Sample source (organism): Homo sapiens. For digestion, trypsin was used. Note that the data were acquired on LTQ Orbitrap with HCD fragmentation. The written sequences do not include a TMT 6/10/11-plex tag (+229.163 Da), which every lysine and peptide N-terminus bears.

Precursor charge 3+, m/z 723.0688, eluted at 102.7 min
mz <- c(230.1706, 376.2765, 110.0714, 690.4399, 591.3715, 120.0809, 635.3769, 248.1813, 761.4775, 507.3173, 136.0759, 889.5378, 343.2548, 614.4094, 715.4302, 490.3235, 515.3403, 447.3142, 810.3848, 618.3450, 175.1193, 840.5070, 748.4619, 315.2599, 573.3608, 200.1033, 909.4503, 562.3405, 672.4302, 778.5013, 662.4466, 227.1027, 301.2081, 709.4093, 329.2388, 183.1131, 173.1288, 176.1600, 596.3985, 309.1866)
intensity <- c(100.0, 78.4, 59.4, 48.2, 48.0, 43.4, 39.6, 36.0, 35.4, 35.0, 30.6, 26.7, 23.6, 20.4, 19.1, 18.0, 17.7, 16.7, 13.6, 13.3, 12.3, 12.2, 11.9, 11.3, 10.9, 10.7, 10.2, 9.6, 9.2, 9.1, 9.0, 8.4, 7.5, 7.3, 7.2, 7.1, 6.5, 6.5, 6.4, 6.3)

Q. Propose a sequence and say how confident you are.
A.
#1 IFTVAQVDDNSIQMK, probability 99%

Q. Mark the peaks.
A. 376.2765 (y1); 507.3173 (y2); 635.3769 (y3); 748.4619 (y4); 343.2548 (b1); 490.3235 (b2); 591.3715 (b3); 690.4399 (b4); 761.4775 (b5); 889.5378 (b6); 618.3450 (y3-17); 573.3608 (b3-18); 672.4302 (b4-18); 315.2599 (a1); 662.4466 (a4); 200.1033 (int AQ); 120.0809 (F immonium); 230.1706 (whole tag)

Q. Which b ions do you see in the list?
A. b1, b2, b3, b4, b5 and b6.

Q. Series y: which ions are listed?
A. y1, y2, y3 and y4.

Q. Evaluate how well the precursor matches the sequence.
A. The calculated m/z is 723.0660, so the error is +3.9 ppm.

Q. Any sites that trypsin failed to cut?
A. Missed sites: 0.